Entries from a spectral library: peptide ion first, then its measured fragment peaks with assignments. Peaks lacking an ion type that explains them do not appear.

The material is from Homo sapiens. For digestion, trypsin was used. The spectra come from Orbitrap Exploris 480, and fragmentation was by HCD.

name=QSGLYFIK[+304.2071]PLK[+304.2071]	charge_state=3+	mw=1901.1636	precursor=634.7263
    (120.0805, 111) [immonium F]
    (136.0754, 382) [immonium Y]
    (188.1025, 65) [a2]
    (198.0868, 90) [b2-H2O]
    (199.0707, 73) [b2-NH3]
    (216.0974, 191) [b2]
    (255.1081, 110) [b3-H2O]
    (256.0924, 32) [b3-NH3]
    (258.1441, 64) [SGL internal]
    (273.1188, 142) [b3]
    (283.1436, 68) [YF-CO internal]
    (305.2137, 413) [cleaved tag]
    (311.1383, 71) [YF internal]
    (334.1757, 37) [GLY internal]
    (358.2077, 62) [a4]
    (368.1920, 108) [b4-H2O]
    (369.1760, 186) [b4-NH3]
    (386.2027, 63) [b4]
    (451.3189, 373) [y1]
    (531.2549, 56) [b5-H2O]
    (532.2385, 86) [b5-NH3]
    (546.3920, 102) [y2-H2O]
    (547.3815, 334) [y4++]
    (564.4022, 121) [y2]
    (603.9236, 126) [y5++]
    (643.4447, 37) [y3-H2O]
    (661.4552, 1000) [y3]
    (677.4575, 140) [y6++]
    (678.3225, 58) [b6-H2O]
    (693.4604, 175) [FIK[+304.2071] internal]
    (758.9887, 102) [y7++]
    (791.4069, 33) [b7-H2O]
    (856.5225, 129) [YFIK[+304.2071] internal]
//
Estimated probability: 0.99

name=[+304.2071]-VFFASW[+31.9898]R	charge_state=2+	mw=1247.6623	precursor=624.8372
    (112.0864, 114) [immonium R-NH3]
    (120.0805, 713) [immonium F]
    (158.0922, 298) [y1-NH3]
    (159.0913, 145) [immonium W]
    (175.1186, 692) [y1]
    (305.2137, 499) [cleaved tag]
    (366.1806, 148) [FFA internal]
    (376.1609, 1000) [y2-NH3]
    (376.2870, 286) [a1]
    (393.1874, 123) [y2]
    (404.2819, 546) [b1]
    (534.2298, 124) [y4-NH3]
    (551.2561, 206) [y4]
    (551.3500, 414) [b2]
    (615.8324, 121) [parent-H2O++]
    (698.3244, 163) [y5]
    (698.4172, 246) [b3]
    (769.4548, 177) [b4]
    (828.3665, 129) [y6-NH3]
    (845.3913, 462) [y6]
    (856.4859, 117) [b5]
//
Estimated probability: 0.90

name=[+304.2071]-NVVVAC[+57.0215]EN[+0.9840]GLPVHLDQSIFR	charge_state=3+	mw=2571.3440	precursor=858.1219
    (110.0710, 606) [immonium H]
    (120.0805, 388) [immonium F]
    (143.1178, 56) [VA-CO internal]
    (169.1331, 168) [PV-CO internal]
    (171.1126, 62) [VA internal]
    (175.1186, 336) [y1]
    (197.1279, 97) [PV internal]
    (232.0746, 79) [AC[+57.0215] internal]
    (237.1340, 59) [VH internal]
    (251.1492, 92) [HL internal]
    (290.0800, 95) [C[+57.0215]E internal]
    (305.1601, 61) [y2-NH3]
    (305.2136, 243) [cleaved tag]
    (322.1866, 87) [y2]
    (334.1871, 104) [PVH internal]
    (419.2560, 218) [b1]
    (462.1280, 56) [C[+57.0215]EN[+0.9840]G internal]
    (490.3303, 78) [a2]
    (508.2685, 528) [y8++]
    (518.3247, 583) [b2]
    (522.3027, 75) [y4]
    (589.3975, 70) [a3]
    (606.3291, 380) [y10++]
    (617.3931, 923) [b3]
    (650.3611, 522) [y5]
    (688.4656, 89) [a4]
    (716.4613, 876) [b4]
    (765.3876, 473) [y6]
    (787.4982, 558) [b5]
    (878.4703, 660) [y7]
    (947.5269, 117) [b6]
    (1015.5295, 553) [y8]
    (1076.5707, 172) [b7]
    (1114.5972, 123) [y9]
    (1191.6011, 95) [b8]
    (1194.6273, 74) [y10-NH3]
    (1211.6512, 1000) [y10]
    (1248.6200, 225) [b9]
    (1361.7070, 134) [b10]
    (1381.7583, 236) [y12]
    (1496.7847, 156) [y13]
    (1625.8220, 61) [y14]
//
Estimated probability: 0.99

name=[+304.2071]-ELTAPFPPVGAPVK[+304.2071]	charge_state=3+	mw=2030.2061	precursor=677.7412
    (120.0805, 226) [immonium F]
    (167.1174, 60) [PP-CO internal]
    (169.1332, 215) [PV-CO internal]
    (195.1126, 70) [PP internal]
    (197.1279, 74) [PV internal]
    (217.1332, 116) [PF-CO internal]
    (245.1279, 71) [PF internal]
    (254.1494, 115) [PVG internal]
    (294.1806, 169) [PPV internal]
    (305.2138, 188) [cleaved tag]
    (325.1867, 117) [PVGA internal]
    (351.1999, 210) [PPVG internal]
    (422.2391, 211) [PPVGA internal]
    (434.2559, 218) [b1]
    (451.3189, 803) [y1]
    (486.3121, 49) [y7++]
    (534.8392, 667) [y8++]
    (547.3389, 181) [b2]
    (550.3870, 145) [y2]
    (630.3770, 159) [b3-H2O]
    (647.4398, 978) [y3]
    (648.3865, 370) [b3]
    (691.4293, 72) [a4]
    (701.4136, 246) [b4-H2O]
    (718.4745, 127) [y4]
    (719.4245, 1000) [b4]
    (775.4983, 306) [y5]
    (816.4758, 137) [b5]
    (874.5657, 97) [y6]
    (935.5507, 257) [a6]
    (963.5452, 653) [b6]
    (971.6194, 234) [y7]
    (1068.6702, 66) [y8]
//
Estimated probability: 0.99

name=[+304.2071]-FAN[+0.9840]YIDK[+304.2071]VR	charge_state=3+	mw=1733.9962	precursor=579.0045
    (120.0806, 680) [immonium F]
    (136.0756, 832) [immonium Y]
    (158.0921, 152) [y1-NH3]
    (175.1186, 770) [y1]
    (274.1880, 123) [y2]
    (305.2138, 728) [cleaved tag]
    (353.7479, 263) [y3++]
    (424.2874, 121) [a1]
    (452.2826, 312) [b1]
    (523.3185, 177) [b2]
    (549.3341, 1000) [y6++]
    (606.8469, 312) [y7++]
    (638.3460, 993) [b3]
    (647.4040, 113) [DK[+304.2071]V internal]
    (706.4845, 166) [y3]
    (801.4119, 235) [b4]
    (804.4884, 130) [y4-NH3]
    (821.5154, 145) [y4]
    (1029.5170, 149) [b6]
    (1097.6594, 206) [y6]
    (1212.6829, 190) [y7]
    (1283.7271, 269) [y8]
//
Estimated probability: 0.99

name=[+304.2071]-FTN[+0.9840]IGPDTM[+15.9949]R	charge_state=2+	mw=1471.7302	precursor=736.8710
    (112.0867, 84) [immonium R-NH3]
    (120.0806, 255) [immonium F]
    (158.0922, 135) [y1-NH3]
    (175.1186, 574) [y1]
    (258.1556, 120) [y2-CH4SO]
    (305.2141, 328) [cleaved tag]
    (359.2033, 921) [y3-CH4SO]
    (423.2011, 199) [y3]
    (424.2868, 188) [a1]
    (452.2819, 245) [b1]
    (628.3039, 152) [y6-CH4SO]
    (668.3563, 845) [b3]
    (704.8720, 697) [parent-CH4SO++]
    (741.3883, 1000) [y7-CH4SO]
    (753.4467, 129) [a4]
    (781.4386, 260) [b4]
    (805.3848, 139) [y7]
    (838.4626, 271) [b5]
    (957.4612, 108) [y9-CH4SO]
    (1050.5427, 174) [b7]
//
Estimated probability: 0.98